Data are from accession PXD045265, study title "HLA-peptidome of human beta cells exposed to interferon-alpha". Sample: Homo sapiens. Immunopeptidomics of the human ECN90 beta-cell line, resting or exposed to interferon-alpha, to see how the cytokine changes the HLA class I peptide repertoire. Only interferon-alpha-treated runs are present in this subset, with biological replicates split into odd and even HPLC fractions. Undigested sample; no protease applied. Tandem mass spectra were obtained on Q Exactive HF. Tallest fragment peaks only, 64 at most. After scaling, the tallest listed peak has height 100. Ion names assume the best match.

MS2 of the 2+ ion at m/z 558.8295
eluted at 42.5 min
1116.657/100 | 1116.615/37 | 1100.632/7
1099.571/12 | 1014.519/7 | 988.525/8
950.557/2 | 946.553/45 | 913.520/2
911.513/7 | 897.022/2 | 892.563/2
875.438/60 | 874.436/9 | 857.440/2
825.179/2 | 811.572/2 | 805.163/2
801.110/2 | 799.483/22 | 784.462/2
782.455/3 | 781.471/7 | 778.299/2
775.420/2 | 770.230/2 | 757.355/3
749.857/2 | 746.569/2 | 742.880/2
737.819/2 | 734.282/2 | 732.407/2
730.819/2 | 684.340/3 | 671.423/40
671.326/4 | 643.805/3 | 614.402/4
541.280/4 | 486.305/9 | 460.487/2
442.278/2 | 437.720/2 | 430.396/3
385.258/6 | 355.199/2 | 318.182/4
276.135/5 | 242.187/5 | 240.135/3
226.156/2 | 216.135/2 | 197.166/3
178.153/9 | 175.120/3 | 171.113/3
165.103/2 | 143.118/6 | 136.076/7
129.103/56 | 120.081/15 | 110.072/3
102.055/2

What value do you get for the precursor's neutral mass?
The m/z less the proton mass (1.00728), all multiplied by 2, is 1115.644 Da.

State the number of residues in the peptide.
Number of residues: 10.

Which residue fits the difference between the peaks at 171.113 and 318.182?
That is a gap of 147.069, so it matches phenylalanine (F) (residue mass 147.068).

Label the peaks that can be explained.
175.120 y1 +R | 385.258 y3 +PL | 486.305 y4 +T | 614.402 y5 +K | 671.423 y6 +G | 799.483 y7 +Q | 946.553 y8 +F | 171.113 b2 +GL | 318.182 b3 +F | 732.407 b7 | 781.471 y7-H2O | 782.455 y7-NH3 | 143.118 a2 | 1116.657 precursor | 120.081 immonium F

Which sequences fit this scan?
  GLFQGKTPLR (prob. 99%)

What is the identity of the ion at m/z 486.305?
mz=486.305; ion=y4; description=the last 4 residues (TPLR), charge 1+

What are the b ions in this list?
b2, b3 and b7.

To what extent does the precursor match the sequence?
Calculation gives m/z 558.8298, hence an error of -0.6 ppm.